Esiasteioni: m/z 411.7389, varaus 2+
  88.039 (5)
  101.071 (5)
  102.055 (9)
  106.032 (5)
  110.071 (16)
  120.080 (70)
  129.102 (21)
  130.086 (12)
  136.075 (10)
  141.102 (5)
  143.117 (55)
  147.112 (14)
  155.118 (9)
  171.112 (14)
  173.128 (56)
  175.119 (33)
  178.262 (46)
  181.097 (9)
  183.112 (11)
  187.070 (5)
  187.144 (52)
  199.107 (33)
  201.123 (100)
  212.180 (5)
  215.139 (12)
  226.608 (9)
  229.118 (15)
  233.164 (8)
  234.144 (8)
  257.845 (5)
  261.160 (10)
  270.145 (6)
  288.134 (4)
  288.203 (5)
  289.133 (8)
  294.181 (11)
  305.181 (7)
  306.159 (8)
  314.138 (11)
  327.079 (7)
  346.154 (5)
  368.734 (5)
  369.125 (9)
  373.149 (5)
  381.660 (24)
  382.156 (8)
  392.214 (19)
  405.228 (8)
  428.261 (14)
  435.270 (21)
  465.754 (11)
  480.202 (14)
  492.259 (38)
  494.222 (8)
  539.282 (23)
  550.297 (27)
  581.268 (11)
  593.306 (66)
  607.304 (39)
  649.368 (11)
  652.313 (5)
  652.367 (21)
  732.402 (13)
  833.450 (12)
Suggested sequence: GLLFSASK [firm, 99%]
Molecular formula: C38H63N9O11
Calculated mass: 821.4647 Da
Share of listed intensity explained: 24%
Bond coverage: 6 of 7
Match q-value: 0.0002
Protein: SEC14 like lipid binding 2 (SEC14L2, A0A8I5NNI2)
Residues: 136-143
Observed mass: 821.463 Da
Peak identities:
  88.039 (5) ?
  101.071 (5) ?
  102.055 (9) ?
  106.032 (5) ?
  110.071 (16) ?
  120.080 (70) F immonium
  129.102 (21) y1-H2O
  130.086 (12) y1-NH3
  136.075 (10) ?
  141.102 (5) ?
  143.117 (55) a2
  147.112 (14) y1
  155.118 (9) ?
  171.112 (14) b2
  173.128 (56) ?
  175.119 (33) ?
  178.262 (46) ?
  181.097 (9) ?
  183.112 (11) ?
  187.070 (5) ?
  187.144 (52) ?
  199.107 (33) ?
  201.123 (100) ?
  212.180 (5) ?
  215.139 (12) ?
  226.608 (9) ?
  229.118 (15) ?
  233.164 (8) ?
  234.144 (8) y2
  257.845 (5) ?
  261.160 (10) ?
  270.145 (6) y5(2+)
  288.134 (4) ?
  288.203 (5) ?
  289.133 (8) ?
  294.181 (11) ?
  305.181 (7) y3
  306.159 (8) ?
  314.138 (11) ?
  327.079 (7) ?
  346.154 (5) ?
  368.734 (5) ?
  369.125 (9) ?
  373.149 (5) ?
  381.660 (24) ?
  382.156 (8) ?
  392.214 (19) y4
  405.228 (8) ?
  428.261 (14) ?
  435.270 (21) ?
  465.754 (11) ?
  480.202 (14) ?
  492.259 (38) ?
  494.222 (8) ?
  539.282 (23) y5
  550.297 (27) ?
  581.268 (11) ?
  593.306 (66) ?
  607.304 (39) ?
  649.368 (11) ?
  652.313 (5) ?
  652.367 (21) y6
  732.402 (13) ?
  833.450 (12) ?

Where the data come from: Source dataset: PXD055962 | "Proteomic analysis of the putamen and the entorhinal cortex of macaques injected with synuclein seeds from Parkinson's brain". Digestion enzyme: trypsin. How were the spectra acquired? On Orbitrap Fusion Lumos, using HCD.